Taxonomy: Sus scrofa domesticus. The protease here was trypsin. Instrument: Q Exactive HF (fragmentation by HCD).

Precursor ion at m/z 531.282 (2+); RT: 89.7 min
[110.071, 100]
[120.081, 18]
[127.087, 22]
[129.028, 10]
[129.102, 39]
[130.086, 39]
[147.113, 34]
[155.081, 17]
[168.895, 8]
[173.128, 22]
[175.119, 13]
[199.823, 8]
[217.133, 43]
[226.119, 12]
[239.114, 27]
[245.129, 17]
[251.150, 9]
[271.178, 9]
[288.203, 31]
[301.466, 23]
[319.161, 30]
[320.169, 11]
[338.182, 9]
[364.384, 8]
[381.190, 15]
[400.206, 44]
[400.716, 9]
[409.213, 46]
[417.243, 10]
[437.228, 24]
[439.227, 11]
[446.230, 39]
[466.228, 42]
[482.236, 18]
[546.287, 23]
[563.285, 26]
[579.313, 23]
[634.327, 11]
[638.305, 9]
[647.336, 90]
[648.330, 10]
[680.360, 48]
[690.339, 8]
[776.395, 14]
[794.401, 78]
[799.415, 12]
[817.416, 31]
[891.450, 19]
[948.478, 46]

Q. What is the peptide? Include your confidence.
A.
1) LGPFTEELR [99%]

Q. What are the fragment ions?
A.
ion	m/z
y5	647.34
y6	794.40
y8	948.48
y8-NH3(2+)	466.23
y7(2+)	446.23
y2	288.20
y7-H2O(2+)	437.23
y4	546.29
y7	891.45
imm. F	120.08
y6-H2O	776.40
y1	175.12
y3	417.24
y2-NH3	271.18

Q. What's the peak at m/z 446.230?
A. m/z 446.230, ion y7(2+), the last 7 residues (PFTEELR), charge 2+.